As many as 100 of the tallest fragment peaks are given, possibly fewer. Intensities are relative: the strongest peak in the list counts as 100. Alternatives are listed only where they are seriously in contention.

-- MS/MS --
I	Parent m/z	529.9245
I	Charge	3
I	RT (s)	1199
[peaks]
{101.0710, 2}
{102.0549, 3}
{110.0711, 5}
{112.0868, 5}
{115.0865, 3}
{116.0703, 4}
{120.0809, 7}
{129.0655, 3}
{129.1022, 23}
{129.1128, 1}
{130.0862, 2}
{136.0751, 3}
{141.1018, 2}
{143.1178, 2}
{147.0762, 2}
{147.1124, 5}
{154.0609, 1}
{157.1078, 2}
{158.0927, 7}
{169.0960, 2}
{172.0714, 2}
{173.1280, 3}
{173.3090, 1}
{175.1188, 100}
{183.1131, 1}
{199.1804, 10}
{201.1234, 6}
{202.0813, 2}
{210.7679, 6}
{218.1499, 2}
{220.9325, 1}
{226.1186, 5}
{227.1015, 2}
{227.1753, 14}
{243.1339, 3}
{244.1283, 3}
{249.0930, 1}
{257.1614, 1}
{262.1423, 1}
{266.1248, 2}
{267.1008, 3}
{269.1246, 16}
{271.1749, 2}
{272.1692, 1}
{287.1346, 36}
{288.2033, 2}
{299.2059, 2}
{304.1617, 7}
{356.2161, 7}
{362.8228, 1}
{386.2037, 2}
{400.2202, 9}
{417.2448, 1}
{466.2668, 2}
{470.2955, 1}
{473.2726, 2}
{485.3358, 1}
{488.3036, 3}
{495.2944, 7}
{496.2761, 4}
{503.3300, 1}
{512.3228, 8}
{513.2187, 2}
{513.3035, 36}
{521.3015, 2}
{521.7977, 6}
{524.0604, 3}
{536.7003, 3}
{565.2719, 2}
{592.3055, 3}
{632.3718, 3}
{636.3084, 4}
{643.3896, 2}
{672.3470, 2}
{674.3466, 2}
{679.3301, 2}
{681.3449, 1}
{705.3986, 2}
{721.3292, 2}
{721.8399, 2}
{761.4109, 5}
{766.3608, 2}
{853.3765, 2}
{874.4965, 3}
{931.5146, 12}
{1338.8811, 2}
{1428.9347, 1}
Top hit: HQIEGAVSSSDASTAK, 90%
Mods: none | Calculated mass: 1586.7536 Da | Error: -1.2 ppm | Intensity explained: 13% | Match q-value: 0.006 | Observed mass: 1586.752 Da | Residues whose order the peaks leave open: H1-Q2, I3-G5, V7-S8, S10-T14
Identified fragments:
mz,ion
147.1124,y1 +K
218.1499,y2 +A
679.3301,y7
766.3608,y8 +S
266.1248,b2 +HQ
565.2719,b5 +IEG
636.3084,b6 +A
721.3292,b15^2+
129.1022,y1-H2O
130.0862,y1-NH3
201.1234,y2-NH3
101.0710,imm Q
102.0549,imm E
110.0711,imm H
Likely co-fragmented peptide: KGIEESLKR (2+), giving y1 175.1188, b3 299.2059, y4 503.3300, y5 632.3718, y6 761.4109, y7 874.4965, y8 931.5146

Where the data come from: The digestion used trypsin. Instrument of acquisition: Q Exactive HF.